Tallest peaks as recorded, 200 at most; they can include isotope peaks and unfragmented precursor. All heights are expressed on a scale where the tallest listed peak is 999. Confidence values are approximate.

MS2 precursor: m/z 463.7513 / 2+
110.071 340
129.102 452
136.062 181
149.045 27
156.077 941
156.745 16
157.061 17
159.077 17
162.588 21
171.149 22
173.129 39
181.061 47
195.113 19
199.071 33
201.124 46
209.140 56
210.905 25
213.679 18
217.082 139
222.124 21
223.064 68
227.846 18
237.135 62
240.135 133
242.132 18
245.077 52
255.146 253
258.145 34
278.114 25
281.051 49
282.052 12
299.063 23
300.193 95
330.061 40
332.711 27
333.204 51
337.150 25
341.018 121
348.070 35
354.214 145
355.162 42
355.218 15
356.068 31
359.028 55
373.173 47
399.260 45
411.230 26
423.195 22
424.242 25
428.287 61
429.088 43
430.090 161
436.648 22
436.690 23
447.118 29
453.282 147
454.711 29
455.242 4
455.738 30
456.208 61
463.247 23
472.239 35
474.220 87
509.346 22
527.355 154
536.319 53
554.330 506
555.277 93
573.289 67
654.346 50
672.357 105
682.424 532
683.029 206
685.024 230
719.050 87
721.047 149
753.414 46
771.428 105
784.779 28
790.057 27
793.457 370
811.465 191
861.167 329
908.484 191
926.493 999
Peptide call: DEKTVVVH
Posterior probability: 0.99
Molecular formula: C40H67N11O14
Calculated monoisotopic mass: 925.4869 Da
Share of listed intensity explained: 64%
Backbone bonds with an ion: 7 of 7
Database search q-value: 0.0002
Protein match: Phosphoinositide-3-kinase-interacting protein 1 (PIK3IP1, Q96FE7)
Organism: Homo sapiens
Observed mass: 925.488 Da
Residues whose order the peaks leave open: none
What each peak is: Imm-H = 110.07; y1 = 156.08; internal-TV-CO = 173.13; internal-TV = 201.12; a2 = 217.08; y2-H2O = 237.14; internal-EK-H2O = 240.14; b2 = 245.08; y2 = 255.15; internal-EK = 258.15; internal-TVV = 300.19; y6-H2O²⁺ = 332.71; y6-NH3²⁺ = 333.20; y3 = 354.21; b3-H2O = 355.16; y3 M+1 = 355.22; b3 = 373.17; internal-TVVV = 399.26; internal-KTVV = 428.29; y4 = 453.28; precursor-NH3²⁺ = 455.24; b4-H2O = 456.21; b4 = 474.22; y5-H2O = 536.32; y5 = 554.33; b5-H2O = 555.28; b5 = 573.29; b6-H2O = 654.35; b6 = 672.36; y6 = 682.42; b7-H2O = 753.41; b7 = 771.43; y7-H2O = 793.46; y7 = 811.47; precursor = 926.49

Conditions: Organism: Homo sapiens. Experimental condition: material: primary tumor tissue (large intestine); clinical group: colorectal adenocarcinoma; extract: HLA class I peptides (W6/32 immunoprecipitation). Data were acquired on peptides that had not been treated with a protease. MS used: Orbitrap Ascend.